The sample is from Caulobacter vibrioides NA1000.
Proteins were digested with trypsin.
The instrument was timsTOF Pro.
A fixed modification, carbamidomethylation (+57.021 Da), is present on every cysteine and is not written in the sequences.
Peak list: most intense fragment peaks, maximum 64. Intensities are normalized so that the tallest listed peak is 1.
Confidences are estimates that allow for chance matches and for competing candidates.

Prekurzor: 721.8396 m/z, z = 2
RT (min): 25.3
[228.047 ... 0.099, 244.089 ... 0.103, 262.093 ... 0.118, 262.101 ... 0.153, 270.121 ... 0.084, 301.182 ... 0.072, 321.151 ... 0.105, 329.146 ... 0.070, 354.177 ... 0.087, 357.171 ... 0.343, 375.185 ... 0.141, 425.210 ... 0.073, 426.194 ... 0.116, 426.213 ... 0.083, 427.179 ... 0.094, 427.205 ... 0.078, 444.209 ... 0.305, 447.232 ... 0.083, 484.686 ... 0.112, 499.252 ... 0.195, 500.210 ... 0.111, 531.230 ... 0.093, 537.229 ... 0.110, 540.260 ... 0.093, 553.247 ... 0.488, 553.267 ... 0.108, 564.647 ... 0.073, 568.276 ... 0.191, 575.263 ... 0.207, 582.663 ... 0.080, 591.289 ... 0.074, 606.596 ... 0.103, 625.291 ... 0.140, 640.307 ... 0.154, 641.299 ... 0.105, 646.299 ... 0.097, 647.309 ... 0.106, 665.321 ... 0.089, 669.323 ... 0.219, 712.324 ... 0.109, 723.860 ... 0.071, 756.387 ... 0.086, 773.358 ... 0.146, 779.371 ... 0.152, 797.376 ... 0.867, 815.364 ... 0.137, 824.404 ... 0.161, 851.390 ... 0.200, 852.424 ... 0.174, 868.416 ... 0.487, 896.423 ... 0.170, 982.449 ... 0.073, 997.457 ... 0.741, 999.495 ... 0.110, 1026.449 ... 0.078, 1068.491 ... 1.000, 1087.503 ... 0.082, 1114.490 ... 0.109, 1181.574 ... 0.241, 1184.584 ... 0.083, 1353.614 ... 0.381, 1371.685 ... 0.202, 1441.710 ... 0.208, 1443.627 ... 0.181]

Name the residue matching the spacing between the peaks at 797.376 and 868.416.
Gap 71.040: alanine (A), residue mass 71.037.

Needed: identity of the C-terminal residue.
Glutamate, i.e. E.

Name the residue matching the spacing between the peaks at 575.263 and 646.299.
A gap of 71.036 fits alanine (A), residue mass 71.037.

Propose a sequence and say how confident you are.
  QDISPQQAEALNE, 0.99

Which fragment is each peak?
y2 262.101
y3 375.185
y5 575.263
y6 646.299
b2 244.089
b3 357.171
b4 444.209
b6 669.323
b7 797.376
b8 868.416
b9 997.457
b10 1068.491
b11 1181.574
y9-17 982.449
b4-18 426.194
b4-17 427.179
b7-18 779.371
b8-17 851.390
internal QAE 329.146
internal PQQ 354.177
internal PQQA 425.210
internal PQQAEA 625.291

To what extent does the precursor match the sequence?
With a calculated m/z of 721.8415, the error comes to -2.7 ppm.

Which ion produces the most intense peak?
m/z 1068.491, ion b10, the first 10 residues (QDISPQQAEA), charge 1+.